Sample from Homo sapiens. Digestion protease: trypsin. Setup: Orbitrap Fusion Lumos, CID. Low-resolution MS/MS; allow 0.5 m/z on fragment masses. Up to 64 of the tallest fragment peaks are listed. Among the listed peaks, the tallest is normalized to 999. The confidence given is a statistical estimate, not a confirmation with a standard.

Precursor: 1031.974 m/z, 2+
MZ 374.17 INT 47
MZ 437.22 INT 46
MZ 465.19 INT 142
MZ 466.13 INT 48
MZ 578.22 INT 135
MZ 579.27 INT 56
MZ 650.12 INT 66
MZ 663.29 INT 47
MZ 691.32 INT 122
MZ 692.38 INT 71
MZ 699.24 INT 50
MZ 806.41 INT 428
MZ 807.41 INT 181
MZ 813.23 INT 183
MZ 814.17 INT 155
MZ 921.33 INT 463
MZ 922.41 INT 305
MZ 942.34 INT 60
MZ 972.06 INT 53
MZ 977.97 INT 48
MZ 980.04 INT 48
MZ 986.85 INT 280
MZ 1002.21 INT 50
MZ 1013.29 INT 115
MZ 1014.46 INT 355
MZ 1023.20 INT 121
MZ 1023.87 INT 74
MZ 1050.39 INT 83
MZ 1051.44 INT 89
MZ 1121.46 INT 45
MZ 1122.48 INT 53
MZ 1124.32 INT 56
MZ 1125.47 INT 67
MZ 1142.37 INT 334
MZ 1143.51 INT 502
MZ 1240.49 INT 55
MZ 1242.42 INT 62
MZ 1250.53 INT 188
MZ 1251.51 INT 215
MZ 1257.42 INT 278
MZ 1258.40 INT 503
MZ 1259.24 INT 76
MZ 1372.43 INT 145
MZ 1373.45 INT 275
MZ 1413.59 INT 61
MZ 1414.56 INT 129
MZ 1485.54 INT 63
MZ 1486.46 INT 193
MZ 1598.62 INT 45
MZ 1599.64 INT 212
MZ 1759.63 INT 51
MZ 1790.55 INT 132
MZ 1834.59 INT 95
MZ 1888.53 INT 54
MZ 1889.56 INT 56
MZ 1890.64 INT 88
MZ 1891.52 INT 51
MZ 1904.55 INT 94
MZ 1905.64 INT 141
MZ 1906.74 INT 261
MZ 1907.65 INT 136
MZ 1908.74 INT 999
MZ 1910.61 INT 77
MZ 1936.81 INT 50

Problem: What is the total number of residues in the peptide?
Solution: The peptide is 14 residues long.

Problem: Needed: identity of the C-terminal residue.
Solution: Arginine, symbol R.

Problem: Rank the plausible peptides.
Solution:
1) (+304.21)-C(+57.02)LLDDEAEYSC(+57.02)EVR	secure

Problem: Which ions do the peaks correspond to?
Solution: 437.22 [a1], 465.19 [b1], 466.13 [b1 isotope], 578.22 [b2], 579.27 [b2 isotope], 650.12 [y5], 663.29 [a3], 691.32 [b3], 692.38 [b3 isotope], 806.41 [b4], 807.41 [b4 isotope], 813.23 [y6], 921.33 [b5], 922.41 [b5 isotope], 942.34 [y7], 1013.29 [y8], 1023.20 [precursor-H2O 2+], 1050.39 [b6], 1121.46 [b7], 1124.32 [y9-H2O], 1125.47 [y9-NH3], 1142.37 [y9], 1240.49 [y10-NH3], 1250.53 [b8], 1257.42 [y10], 1372.43 [y11], 1413.59 [b9], 1485.54 [y12], 1598.62 [y13]

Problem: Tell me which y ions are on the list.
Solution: y5, y6, y7, y8, y9, y10, y11, y12 and y13.

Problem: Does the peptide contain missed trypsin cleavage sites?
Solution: Missed cleavages: none.

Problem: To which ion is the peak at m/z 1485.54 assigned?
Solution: The identity of the m/z 1485.54 peak is y12: the last 12 residues (LDDEAEYSCEVR), charge 1+.